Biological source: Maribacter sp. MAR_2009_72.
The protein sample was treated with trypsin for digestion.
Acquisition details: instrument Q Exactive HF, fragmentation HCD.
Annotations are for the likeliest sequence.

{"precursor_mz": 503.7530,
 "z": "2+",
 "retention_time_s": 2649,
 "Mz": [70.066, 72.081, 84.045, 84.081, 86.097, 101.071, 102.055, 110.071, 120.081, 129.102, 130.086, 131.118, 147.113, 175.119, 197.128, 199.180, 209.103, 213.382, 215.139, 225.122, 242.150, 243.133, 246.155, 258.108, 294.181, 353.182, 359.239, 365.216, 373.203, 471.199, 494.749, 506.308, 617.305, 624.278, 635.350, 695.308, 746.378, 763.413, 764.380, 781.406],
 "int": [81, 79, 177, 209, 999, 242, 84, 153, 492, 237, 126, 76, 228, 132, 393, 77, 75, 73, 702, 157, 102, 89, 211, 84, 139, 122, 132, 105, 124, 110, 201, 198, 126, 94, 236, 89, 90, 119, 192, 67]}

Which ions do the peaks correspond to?
- y_1 +K, 147.11
- y_2 +F, 294.18
- y_3 +A, 365.22
- y_5 +DH, 617.31
- y_6 +F, 764.38
- b_2 +EL, 243.13
- y_1-H2O, 129.10
- y_1-NH3, 130.09
- b_2-H2O, 225.12
- b_5-H2O, 624.28
- b_6-H2O, 695.31
- a_1, 102.06
- a_2, 215.14
- p-H2O++, 494.75
- int. HA, 209.10
- int. FDHA, 471.20
- E-H2O immonium, 84.05
- K-NH3 immonium, 84.08
- L/I immonium, 86.10
- H immonium, 110.07
- F immonium, 120.08

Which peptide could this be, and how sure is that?
ELFDHAFK
Certainty: 0.98

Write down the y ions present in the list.
y1, y2, y3, y5 and y6.